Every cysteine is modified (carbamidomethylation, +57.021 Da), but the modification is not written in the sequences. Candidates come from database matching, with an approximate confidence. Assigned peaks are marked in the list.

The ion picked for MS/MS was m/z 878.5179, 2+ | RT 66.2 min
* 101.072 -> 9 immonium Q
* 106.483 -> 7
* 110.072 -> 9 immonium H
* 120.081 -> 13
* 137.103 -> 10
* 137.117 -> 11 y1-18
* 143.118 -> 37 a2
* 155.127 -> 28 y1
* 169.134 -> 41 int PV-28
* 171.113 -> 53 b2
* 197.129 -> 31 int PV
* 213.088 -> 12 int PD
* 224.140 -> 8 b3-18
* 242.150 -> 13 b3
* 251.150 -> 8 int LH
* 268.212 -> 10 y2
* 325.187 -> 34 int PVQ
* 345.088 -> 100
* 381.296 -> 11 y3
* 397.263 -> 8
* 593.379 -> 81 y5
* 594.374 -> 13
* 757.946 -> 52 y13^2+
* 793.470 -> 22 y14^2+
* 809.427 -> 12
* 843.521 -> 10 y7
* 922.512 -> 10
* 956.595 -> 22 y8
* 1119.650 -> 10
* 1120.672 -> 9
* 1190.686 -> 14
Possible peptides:
* GLAPVQAYLHIPDIIK[+8.0142] (confidence 99%)
Monoisotopic mass: 1755.0174 Da
Precursor error: +2.2 ppm
Intensity explained: 71%
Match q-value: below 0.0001
Protein match: Pyruvate carboxylase, mitochondrial (PC, P11498)
Precursor neutral mass: 1755.021 Da

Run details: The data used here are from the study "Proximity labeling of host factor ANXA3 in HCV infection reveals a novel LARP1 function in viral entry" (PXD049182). The sample: organism: Homo sapiens; hepatitis C virus; strain: Huh7.5; material: cell lysate streptavidin pull-down; extract: biotinylated proteins, streptavidin enrichment, in-gel trypsin digest. For digestion, trypsin was used. Data were collected with HCD fragmentation on Q Exactive.